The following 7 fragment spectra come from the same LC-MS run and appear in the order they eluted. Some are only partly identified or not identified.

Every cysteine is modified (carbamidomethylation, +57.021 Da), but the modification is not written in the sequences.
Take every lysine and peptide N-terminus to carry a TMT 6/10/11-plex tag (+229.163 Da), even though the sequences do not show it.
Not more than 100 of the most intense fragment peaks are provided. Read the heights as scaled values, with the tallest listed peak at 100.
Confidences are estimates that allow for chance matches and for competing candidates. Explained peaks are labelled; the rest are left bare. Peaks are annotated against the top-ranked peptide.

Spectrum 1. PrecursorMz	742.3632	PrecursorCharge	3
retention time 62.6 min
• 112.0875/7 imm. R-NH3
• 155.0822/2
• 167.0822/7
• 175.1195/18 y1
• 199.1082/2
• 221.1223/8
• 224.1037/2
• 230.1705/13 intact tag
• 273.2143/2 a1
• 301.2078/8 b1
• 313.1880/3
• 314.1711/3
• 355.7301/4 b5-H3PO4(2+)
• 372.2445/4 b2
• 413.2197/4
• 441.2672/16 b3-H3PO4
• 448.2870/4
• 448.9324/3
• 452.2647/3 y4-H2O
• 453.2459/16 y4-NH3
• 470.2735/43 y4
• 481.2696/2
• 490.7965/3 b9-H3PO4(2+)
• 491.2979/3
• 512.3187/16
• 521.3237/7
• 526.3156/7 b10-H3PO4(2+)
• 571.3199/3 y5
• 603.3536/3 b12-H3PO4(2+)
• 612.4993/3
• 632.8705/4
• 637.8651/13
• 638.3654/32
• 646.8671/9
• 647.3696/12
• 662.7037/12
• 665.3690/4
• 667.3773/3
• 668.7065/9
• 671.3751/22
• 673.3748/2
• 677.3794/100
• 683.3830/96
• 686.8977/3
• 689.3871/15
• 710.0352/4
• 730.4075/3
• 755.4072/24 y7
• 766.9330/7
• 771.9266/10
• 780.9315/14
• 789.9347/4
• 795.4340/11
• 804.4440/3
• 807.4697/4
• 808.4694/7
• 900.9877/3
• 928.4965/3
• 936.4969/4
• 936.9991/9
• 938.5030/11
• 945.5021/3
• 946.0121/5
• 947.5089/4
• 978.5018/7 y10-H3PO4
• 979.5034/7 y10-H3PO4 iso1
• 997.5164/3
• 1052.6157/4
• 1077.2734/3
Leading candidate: AAS(+79.97)LRGGVGAPGS(+79.97)PSTPPTR, 0.95

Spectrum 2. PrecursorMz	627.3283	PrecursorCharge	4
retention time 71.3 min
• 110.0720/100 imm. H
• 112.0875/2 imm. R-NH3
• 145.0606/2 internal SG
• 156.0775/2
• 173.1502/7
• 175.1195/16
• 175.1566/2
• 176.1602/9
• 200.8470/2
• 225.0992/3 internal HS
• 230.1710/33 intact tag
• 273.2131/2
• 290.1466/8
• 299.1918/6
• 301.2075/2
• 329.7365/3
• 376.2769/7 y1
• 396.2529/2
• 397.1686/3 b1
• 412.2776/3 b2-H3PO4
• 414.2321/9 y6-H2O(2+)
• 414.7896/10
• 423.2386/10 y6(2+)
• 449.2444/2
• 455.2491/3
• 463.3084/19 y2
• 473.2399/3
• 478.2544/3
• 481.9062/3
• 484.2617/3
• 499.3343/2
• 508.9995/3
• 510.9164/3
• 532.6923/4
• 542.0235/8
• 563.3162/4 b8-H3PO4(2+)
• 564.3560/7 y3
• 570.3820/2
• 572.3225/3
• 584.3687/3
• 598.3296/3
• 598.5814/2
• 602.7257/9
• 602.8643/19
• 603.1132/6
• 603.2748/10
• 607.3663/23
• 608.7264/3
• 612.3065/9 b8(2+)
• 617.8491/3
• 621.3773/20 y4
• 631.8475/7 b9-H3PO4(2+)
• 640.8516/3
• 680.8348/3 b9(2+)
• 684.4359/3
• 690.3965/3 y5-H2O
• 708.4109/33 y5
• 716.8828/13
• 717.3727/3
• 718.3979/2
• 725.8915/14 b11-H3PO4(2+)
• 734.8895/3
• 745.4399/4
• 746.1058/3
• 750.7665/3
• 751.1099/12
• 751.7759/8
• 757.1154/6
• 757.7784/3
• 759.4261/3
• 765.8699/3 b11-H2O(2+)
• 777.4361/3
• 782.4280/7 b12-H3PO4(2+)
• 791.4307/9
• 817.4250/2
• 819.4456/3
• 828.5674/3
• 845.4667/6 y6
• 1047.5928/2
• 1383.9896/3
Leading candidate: S(+79.97)LPDRTPFHTSLHSGTSK, 0.95

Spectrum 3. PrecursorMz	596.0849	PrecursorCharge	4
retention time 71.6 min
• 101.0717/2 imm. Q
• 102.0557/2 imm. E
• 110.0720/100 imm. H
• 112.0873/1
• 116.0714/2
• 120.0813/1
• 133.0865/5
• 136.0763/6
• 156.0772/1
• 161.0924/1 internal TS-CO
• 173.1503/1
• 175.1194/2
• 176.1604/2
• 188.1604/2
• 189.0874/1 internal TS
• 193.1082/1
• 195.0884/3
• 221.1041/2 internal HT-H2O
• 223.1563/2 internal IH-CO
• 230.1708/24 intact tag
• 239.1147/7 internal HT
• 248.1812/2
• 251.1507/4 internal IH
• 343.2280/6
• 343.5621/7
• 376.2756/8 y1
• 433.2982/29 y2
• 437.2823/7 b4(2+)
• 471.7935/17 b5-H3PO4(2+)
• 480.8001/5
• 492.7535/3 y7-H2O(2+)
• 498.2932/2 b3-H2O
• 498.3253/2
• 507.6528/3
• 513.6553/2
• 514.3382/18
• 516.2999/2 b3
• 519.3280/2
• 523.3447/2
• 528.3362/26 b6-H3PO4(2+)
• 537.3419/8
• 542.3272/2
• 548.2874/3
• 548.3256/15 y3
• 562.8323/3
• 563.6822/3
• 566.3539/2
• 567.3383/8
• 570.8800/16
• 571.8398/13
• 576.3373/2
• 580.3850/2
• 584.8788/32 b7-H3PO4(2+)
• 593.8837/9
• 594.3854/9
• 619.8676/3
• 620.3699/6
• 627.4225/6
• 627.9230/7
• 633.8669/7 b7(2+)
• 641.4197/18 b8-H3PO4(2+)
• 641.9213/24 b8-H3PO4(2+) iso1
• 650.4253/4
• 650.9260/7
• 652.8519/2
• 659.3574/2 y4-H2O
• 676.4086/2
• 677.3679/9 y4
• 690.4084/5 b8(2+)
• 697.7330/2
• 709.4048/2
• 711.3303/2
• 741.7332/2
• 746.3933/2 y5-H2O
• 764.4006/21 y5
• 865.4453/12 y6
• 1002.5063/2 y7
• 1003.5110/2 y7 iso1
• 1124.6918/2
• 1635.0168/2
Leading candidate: GTQKS(+79.97)IIIHTSEDGK, 0.98

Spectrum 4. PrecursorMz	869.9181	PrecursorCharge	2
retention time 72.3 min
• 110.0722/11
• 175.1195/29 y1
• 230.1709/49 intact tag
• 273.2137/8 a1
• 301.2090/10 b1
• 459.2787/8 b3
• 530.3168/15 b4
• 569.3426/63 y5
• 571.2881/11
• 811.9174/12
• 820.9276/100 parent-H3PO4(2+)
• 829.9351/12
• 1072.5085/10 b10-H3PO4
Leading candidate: ASAAEGSEAS(+79.97)PPSLR, 0.80 or ASAAEGS(+79.97)EASPPSLR, 0.10

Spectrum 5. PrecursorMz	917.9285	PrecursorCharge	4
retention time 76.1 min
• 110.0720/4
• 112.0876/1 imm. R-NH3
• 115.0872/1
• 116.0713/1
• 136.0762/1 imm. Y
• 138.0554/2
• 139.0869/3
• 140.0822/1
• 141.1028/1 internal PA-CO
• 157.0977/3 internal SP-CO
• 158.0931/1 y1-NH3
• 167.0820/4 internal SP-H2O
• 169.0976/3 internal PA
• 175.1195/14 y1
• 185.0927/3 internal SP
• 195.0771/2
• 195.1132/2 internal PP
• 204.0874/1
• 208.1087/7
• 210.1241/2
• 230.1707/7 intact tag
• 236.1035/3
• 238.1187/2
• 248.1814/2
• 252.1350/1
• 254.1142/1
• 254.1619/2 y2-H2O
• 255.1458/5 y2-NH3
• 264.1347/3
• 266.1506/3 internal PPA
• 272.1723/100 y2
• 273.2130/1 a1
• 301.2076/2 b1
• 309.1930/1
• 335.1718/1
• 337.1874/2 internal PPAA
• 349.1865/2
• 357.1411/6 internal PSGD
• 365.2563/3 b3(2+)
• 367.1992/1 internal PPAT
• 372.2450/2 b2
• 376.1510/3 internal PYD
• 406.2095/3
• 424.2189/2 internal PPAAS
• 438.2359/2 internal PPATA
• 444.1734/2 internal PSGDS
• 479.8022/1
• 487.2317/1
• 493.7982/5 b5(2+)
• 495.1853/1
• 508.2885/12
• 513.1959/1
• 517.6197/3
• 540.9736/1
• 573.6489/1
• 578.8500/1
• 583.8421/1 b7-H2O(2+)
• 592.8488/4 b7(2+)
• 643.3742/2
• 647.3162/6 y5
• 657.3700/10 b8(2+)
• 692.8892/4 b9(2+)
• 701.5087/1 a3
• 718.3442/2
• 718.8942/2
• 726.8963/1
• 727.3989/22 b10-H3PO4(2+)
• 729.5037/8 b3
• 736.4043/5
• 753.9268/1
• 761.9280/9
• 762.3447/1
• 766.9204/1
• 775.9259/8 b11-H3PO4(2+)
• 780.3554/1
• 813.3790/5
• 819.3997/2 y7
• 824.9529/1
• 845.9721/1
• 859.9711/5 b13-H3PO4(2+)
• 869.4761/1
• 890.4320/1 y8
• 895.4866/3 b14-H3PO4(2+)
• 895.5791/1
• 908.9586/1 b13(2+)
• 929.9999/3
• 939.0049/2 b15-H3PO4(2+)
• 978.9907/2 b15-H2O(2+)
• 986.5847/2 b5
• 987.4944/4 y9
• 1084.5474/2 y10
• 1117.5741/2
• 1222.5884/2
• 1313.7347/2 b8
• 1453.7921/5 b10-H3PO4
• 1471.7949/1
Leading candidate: AAKPCPTEAS(+79.97)PPAASPSGDSS(+79.97)PPATAPYDPR, 0.45 or AAKPCPTEAS(+79.97)PPAAS(+79.97)PSGDSSPPATAPYDPR, 0.25 or AAKPCPTEAS(+79.97)PPAASPSGDS(+79.97)SPPATAPYDPR, 0.15 or AAKPCPTEAS(+79.97)PPAASPS(+79.97)GDSSPPATAPYDPR, 0.10

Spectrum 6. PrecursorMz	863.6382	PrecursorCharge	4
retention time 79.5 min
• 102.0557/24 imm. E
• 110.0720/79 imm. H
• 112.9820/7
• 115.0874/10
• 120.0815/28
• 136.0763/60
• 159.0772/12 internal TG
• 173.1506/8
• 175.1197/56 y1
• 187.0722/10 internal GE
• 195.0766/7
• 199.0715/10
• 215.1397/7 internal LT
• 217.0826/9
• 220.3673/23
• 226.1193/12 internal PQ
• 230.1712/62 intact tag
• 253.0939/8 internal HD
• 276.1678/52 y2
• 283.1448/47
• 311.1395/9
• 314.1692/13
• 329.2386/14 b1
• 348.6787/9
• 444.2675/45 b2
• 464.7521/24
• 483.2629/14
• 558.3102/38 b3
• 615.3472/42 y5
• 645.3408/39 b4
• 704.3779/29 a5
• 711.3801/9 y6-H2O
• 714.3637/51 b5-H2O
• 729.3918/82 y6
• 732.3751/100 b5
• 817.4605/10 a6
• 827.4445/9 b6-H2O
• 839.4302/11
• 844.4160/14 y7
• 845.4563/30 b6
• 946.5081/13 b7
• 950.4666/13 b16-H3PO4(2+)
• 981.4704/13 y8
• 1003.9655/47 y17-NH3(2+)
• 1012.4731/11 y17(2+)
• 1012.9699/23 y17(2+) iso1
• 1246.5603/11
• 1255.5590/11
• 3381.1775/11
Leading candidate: VDNSSLTGES(+79.97)EPQTRSPDCTHDNPLETR, 0.60 or VDNSSLTGESEPQTRS(+79.97)PDCTHDNPLETR, 0.25 or VDNSSLTGESEPQT(+79.97)RSPDCTHDNPLETR, 0.05 or VDNSSLT(+79.97)GESEPQTRSPDCTHDNPLETR, 0.05

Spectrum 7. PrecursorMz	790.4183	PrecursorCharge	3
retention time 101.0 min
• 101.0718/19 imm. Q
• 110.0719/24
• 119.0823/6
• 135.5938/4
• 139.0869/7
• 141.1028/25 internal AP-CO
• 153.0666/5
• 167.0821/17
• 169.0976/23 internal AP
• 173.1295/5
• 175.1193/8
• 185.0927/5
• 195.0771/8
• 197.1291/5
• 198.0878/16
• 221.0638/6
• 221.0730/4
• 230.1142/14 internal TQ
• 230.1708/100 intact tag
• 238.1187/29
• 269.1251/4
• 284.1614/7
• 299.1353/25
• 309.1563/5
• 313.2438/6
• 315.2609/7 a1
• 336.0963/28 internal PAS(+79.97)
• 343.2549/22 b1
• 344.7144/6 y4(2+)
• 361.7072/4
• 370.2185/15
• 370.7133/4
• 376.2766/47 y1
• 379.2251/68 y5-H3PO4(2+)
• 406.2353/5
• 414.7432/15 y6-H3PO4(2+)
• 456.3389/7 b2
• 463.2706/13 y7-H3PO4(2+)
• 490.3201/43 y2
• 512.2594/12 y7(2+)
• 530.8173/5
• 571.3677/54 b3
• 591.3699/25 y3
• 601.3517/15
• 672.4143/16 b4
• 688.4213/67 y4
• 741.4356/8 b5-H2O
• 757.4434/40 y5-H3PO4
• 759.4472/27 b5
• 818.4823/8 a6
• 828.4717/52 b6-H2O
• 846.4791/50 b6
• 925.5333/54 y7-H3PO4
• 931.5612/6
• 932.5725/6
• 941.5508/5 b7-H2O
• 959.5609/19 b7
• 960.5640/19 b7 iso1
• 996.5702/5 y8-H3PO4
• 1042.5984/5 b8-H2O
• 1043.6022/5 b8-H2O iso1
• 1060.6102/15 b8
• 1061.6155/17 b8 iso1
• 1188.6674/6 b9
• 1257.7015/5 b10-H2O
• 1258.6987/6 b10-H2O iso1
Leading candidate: ILDTSSLTQSAPAS(+79.97)PTNK, 0.99

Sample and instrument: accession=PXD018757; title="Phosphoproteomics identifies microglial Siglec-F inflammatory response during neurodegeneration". The sample derives from Mus musculus. Sample details: method: TMT labelled, phosphopeptide enrichment, LC-MS/MS. Enzyme used for proteolysis: trypsin. Fragmentation | HCD.